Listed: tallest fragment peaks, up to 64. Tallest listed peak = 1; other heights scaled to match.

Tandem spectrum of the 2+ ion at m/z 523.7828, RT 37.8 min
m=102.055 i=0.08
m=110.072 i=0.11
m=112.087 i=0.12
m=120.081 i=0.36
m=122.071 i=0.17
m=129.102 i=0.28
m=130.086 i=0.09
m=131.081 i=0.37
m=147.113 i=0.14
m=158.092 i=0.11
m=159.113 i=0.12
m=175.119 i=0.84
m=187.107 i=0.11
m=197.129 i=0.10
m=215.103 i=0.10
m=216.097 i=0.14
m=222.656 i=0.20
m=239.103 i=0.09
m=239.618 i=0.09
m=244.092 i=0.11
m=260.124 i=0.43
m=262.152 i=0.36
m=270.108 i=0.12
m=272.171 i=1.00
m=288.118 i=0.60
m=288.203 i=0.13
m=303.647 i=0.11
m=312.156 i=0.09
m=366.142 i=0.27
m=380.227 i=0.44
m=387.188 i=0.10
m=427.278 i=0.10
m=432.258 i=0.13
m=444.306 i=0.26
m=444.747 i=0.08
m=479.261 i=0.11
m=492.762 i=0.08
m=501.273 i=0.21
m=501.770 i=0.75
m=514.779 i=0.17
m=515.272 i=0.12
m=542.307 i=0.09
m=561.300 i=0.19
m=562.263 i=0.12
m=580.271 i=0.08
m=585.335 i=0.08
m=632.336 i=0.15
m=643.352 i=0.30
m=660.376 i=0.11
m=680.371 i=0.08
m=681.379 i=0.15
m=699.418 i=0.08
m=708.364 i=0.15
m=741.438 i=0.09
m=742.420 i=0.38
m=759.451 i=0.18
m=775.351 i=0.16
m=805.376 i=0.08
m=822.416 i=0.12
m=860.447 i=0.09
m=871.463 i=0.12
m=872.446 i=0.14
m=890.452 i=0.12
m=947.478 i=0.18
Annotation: 175.119: y1 +R | 444.306: y3 +LR | 660.376: y5 +TD | 759.451: y6 +V | 380.227: y6++ | 444.747: y7++ +E | 288.118: b2 +(+57.02)-TE | 387.188: b3 +V | 872.446: b7 | 158.092: y1-NH3 | 427.278: y3-NH3 | 542.307: y4-NH3 | 643.352: y5-NH3 | 741.438: y6-H2O | 742.420: y6-NH3 | 871.463: y7-NH3 | 270.108: b2-H2O | 131.081: a1 | 260.124: a2 | 514.779: parent-H2O++ | 515.272: parent-NH3++ | 102.055: imm. E | 112.087: imm. R-NH3
Best match: (+57.02)-TEVTDLRR
Certainty: moderate
Alternatives: TE(+57.02)VTDLRR (very low)
Positional isomers that this scan does not fully resolve.

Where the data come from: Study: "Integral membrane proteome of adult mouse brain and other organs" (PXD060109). In terms of species, the sample is from Mus musculus. Conditions of this sample: genotype: wild type; material: bladder; extract: integral membrane fraction (carbonate-extracted); time: adult. Protease: trypsin.